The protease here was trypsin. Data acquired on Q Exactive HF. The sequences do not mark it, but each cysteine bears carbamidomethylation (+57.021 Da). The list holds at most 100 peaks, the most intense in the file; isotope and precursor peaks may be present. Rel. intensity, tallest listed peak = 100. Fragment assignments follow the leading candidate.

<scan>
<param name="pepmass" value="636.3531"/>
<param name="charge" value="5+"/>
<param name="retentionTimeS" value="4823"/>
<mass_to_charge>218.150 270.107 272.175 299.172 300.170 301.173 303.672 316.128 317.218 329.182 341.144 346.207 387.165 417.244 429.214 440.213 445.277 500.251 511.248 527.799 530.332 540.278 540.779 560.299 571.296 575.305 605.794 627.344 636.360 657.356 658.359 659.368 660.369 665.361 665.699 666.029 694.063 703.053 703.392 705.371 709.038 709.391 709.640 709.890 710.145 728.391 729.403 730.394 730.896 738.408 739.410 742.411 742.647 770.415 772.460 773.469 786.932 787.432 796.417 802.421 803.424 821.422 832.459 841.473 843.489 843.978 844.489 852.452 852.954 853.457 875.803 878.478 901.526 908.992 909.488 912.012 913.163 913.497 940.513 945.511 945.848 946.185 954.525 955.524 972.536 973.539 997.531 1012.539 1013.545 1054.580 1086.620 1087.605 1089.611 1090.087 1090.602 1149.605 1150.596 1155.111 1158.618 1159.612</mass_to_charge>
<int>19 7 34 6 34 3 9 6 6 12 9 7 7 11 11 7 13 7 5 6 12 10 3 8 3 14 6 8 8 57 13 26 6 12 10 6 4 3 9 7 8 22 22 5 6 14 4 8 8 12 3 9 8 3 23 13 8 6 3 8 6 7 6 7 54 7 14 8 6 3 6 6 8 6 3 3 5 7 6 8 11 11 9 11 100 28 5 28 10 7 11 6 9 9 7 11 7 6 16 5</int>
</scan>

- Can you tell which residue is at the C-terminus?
  The residue is lysine (K).

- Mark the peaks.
  218.150 → y2 +AK
317.218 → y3 +V
445.277 → y5 +GA
560.299 → y6 +D
657.356 → y7 +P
329.182 → y7++
728.391 → y8 +A
841.473 → y9 +L
955.524 → y10 +N
1012.539 → y11 +G
1149.605 → y12 +H
575.305 → y12++
832.459 → y24+++
913.163 → y26+++ +LE
945.511 → y27+++ +P
954.525 → b27+++
665.361 → b6-H2O
270.107 → DGP internal
299.172 → NLA internal
341.144 → ENP internal
440.213 → PDGAV internal
511.248 → PDGAVA internal
658.359 → y7 M+1
913.497 → y26+++ M+1
945.848 → y27+++ M+1
946.185 → y27+++ M+2
1013.545 → y11 M+1

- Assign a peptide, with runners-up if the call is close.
  VIMPLENPKREDGPLIILHGNLAPDGAVAK
Reliability: high

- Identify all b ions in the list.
  b27.